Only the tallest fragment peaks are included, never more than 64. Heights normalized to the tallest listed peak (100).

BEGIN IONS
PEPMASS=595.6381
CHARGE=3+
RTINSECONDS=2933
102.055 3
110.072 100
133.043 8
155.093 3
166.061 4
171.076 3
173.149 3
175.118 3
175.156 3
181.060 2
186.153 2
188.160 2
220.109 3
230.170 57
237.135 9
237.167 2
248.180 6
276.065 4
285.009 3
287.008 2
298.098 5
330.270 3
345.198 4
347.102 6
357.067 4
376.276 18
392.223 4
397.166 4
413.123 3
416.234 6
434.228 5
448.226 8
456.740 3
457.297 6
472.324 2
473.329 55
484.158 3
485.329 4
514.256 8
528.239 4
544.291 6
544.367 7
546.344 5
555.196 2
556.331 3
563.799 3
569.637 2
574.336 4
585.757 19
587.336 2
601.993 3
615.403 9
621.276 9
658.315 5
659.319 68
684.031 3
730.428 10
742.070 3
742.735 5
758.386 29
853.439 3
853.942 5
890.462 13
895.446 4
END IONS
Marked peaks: 376.276: y1 | 473.329: y2 | 237.167: y2^2 | 544.367: y3 | 615.403: y4 | 730.428: y5 | 890.462: y6 | 514.256: y7^2 | 563.799: y8^2 | 345.198: b1 | 416.234: b2 | 544.291: b3 | 659.319: b4 | 758.386: b5 | 895.446: b6 | 448.226: b6^2 | 528.239: b7^2 | 585.757: b8^2 | 621.276: b9^2 | 237.135: VH internal | 276.065: C[Carbamidomethyl]D internal | 298.098: HC[Carbamidomethyl] internal | 347.102: C[Carbamidomethyl]DA internal | 397.166: VHC[Carbamidomethyl] internal | 413.123: HC[Carbamidomethyl]D internal | 484.158: HC[Carbamidomethyl]DA internal | 110.072: H immonium | 133.043: C(cam) immonium | 230.170: intact tag
Possible sequences:
  [TMT6plex]-DAQDVHC[Carbamidomethyl]DAAPK[TMT6plex] - 0.99
Modified residues: a TMT 6/10/11-plex tag on the N-terminus, carbamidomethylation on C7 and a TMT 6/10/11-plex tag on K12
Precursor mass error: -0.2 ppm
Bond coverage: 11 of 11
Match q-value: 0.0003
Protein: Biotinidase (BTD, A6QQ07)
Precursor neutral mass: 1783.892 Da

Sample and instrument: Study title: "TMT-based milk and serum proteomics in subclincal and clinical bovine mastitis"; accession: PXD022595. Sample species: Bos taurus. Sample conditions: material: serum. The enzyme used for digestion was trypsin. Spectra from Q Exactive.